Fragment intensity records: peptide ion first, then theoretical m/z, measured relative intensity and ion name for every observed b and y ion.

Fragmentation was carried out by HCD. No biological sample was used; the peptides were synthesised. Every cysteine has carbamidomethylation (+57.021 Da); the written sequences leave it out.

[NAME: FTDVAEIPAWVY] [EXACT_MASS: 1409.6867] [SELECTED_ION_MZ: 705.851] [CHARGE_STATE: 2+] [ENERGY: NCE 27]
(776.383 100) <b7>
(635.319 76) <y5>
(944.472 59) <b9>
(663.298 52) <b6>
(182.081 47) <y1>
(281.150 46) <y2>
(1130.552 45) <b10>
(748.403 33) <y6>
(364.150 18) <b3>
(534.256 16) <b5>
(463.219 15) <b4>
(467.229 13) <y3>
(249.123 10) <b2>
(1229.620 7) <b11>

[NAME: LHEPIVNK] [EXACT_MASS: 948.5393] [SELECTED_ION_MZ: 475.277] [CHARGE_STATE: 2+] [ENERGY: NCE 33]
(251.150 100) <b2>
(380.193 71) <b3>
(570.361 58) <y5>
(418.735 56) <y7++>
(261.156 43) <y2>
(147.113 30) <y1>
(360.224 28) <y3>
(699.404 26) <y6>
(590.330 15) <b5>
(477.246 13) <b4>
(689.398 6) <b6>
(473.308 3) <y4>
(836.462 3) <y7>
(803.441 2) <b7>

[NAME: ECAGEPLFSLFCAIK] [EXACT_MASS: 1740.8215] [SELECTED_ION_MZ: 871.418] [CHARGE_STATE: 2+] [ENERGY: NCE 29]
(1195.654 100) <y10>
(290.081 19) <b2>
(547.182 18) <b5>
(598.331 17) <y10++>
(838.449 17) <y7>
(985.518 17) <y8>
(1381.718 11) <y12>
(418.139 9) <b4>
(1452.755 9) <y13>
(638.333 8) <y5>
(361.118 7) <b3>
(491.265 7) <y4>
(751.417 5) <y6>
(1098.602 4) <y9>
(1324.697 4) <y11>
(147.113 3) <y1>
(331.234 3) <y3>
(904.387 3) <b8>
(260.197 2) <y2>
(757.319 2) <b7>

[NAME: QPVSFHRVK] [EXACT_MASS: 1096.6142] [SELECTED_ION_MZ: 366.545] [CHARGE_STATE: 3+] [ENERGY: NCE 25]
(387.224 100) <y6++>
(436.759 38) <y7++>
(476.262 23) <b8++>
(270.174 21) <y4++>
(539.341 21) <y4>
(343.708 14) <y5++>
(402.282 12) <y3>
(147.113 5) <y1>
(485.285 5) <y8++>
(773.442 4) <y6>
(426.727 3) <b7++>
(686.410 3) <y5>
(246.181 2) <y2>

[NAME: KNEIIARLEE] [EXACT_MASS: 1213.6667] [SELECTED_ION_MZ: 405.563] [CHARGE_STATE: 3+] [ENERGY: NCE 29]
(617.325 100) <y5>
(485.272 56) <b4>
(148.060 45) <y1>
(372.188 31) <b3>
(730.409 26) <y6>
(534.314 17) <b9++>
(546.288 12) <y4>
(413.251 9) <b7++>
(243.145 7) <b2>
(598.356 4) <b5>
(825.494 4) <b7>
(469.793 3) <b8++>
(277.103 2) <y2>
(365.708 2) <y6++>

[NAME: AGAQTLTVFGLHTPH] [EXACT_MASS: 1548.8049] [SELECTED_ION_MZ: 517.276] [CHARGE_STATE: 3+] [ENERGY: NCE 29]
(200.103 100) <b3>
(611.833 82) <y11++>
(129.066 80) <b2>
(504.767 80) <y9++>
(404.709 63) <y7++>
(253.130 54) <y2>
(561.309 48) <y10++>
(808.410 48) <y7>
(156.077 42) <y1>
(454.243 39) <y8++>
(661.342 36) <y6>
(1008.526 24) <y9>
(354.177 23) <y3>
(491.236 22) <y4>
(328.162 21) <b4>
(675.862 17) <y12++>
(907.478 16) <y8>
(331.174 14) <y6++>
(246.122 12) <y4++>
(739.891 11) <y14++>
(429.209 8) <b5>
(643.341 7) <b7>
(711.380 7) <y13++>
(604.320 5) <y5>
(1121.610 5) <y10>
(302.664 4) <y5++>
(542.293 3) <b6>
(1222.658 3) <y11>
(649.349 2) <b13++>
(889.478 2) <b9>
(742.409 1) <b8>

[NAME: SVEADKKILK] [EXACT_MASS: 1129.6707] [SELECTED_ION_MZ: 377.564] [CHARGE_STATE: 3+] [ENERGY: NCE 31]
(147.113 100) <y1>
(472.792 86) <y8++>
(187.108 59) <b2>
(408.271 55) <y7++>
(260.197 50) <y2>
(315.239 36) <y5++>
(501.376 36) <y4>
(373.281 23) <y3>
(744.498 23) <y6>
(372.753 18) <y6++>
(522.327 18) <y9++>
(629.471 18) <y5>
(815.535 14) <y7>
(316.150 5) <b3>

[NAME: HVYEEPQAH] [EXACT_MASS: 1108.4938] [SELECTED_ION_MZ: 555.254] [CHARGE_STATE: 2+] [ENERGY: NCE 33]
(237.135 100) <b2>
(156.077 77) <y1>
(873.374 73) <y7>
(452.225 60) <y4>
(227.114 38) <y2>
(658.283 34) <b5>
(972.442 24) <y8>
(954.432 17) <b8>
(581.268 14) <y5>
(710.310 14) <y6>
(400.198 11) <b3>

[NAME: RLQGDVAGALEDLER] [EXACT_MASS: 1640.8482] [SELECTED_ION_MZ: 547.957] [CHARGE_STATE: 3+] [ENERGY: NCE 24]
(661.315 100) <y5>
(868.464 67) <b9>
(669.368 51) <b6>
(774.399 49) <y6>
(797.426 46) <b8>
(532.273 43) <y4>
(902.458 42) <y8>
(570.299 29) <b5>
(399.217 27) <b8++>
(740.405 27) <b7>
(387.703 25) <y6++>
(434.735 25) <b9++>
(370.706 16) <b7++>
(417.246 10) <y3>
(845.436 10) <y7>
(973.495 8) <y9>
(304.162 7) <y2>
(175.119 6) <y1>
(335.188 6) <b6++>
(487.251 6) <y9++>
(491.277 6) <b10++>
(981.548 6) <b10>
(451.733 5) <y8++>
(423.222 4) <y7++>
(285.653 3) <b5++>
(398.251 2) <b3>
(555.799 2) <b11++>
(613.312 2) <b12++>
(331.161 1) <y5++>

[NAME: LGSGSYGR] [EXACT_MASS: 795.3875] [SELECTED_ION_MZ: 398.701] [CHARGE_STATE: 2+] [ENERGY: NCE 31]
(683.311 100) <y7>
(626.289 54) <y6>
(539.257 30) <y5>
(171.113 24) <b2>
(482.236 15) <y4>
(175.119 10) <y1>
(395.204 10) <y3>
(232.140 6) <y2>
(258.145 5) <b3>
(241.622 2) <y4++>

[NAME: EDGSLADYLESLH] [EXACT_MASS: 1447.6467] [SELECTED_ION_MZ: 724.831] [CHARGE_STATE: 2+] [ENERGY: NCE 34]
(156.077 100) <y1>
(356.193 47) <y3>
(947.447 34) <y8>
(269.161 26) <y2>
(485.235 26) <y4>
(876.410 26) <y7>
(598.320 19) <y5>
(245.077 17) <b2>
(761.383 17) <y6>
(389.130 12) <b4>
(302.098 9) <b3>
(1060.531 9) <y9>
(1204.584 4) <y11>
(502.214 2) <b5>
(574.285 2) <y10++>
(1147.563 2) <y10>

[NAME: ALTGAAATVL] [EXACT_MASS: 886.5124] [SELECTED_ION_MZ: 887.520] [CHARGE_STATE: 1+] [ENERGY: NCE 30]
(485.272 100) <b6>
(414.235 73) <b5>
(556.309 56) <b7>
(657.357 31) <b8>
(343.198 27) <b4>
(286.176 9) <b3>
(185.128 6) <b2>
(231.170 6) <y2>
(756.425 6) <b9>

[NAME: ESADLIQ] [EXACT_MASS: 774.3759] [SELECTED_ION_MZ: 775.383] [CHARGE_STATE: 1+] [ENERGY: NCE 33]
(516.230 100) <b5>
(403.146 98) <b4>
(260.160 61) <y2>
(147.076 54) <y1>
(217.082 13) <b2>
(629.314 12) <b6>

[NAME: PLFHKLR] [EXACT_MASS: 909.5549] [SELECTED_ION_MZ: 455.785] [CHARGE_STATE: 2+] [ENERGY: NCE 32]
(700.425 100) <y5>
(553.357 55) <y4>
(211.144 52) <b2>
(175.119 41) <y1>
(813.509 41) <y6>
(350.716 36) <y5++>
(277.182 34) <y4++>
(416.298 31) <y3>
(407.258 28) <y6++>
(288.203 10) <y2>
(358.213 5) <b3>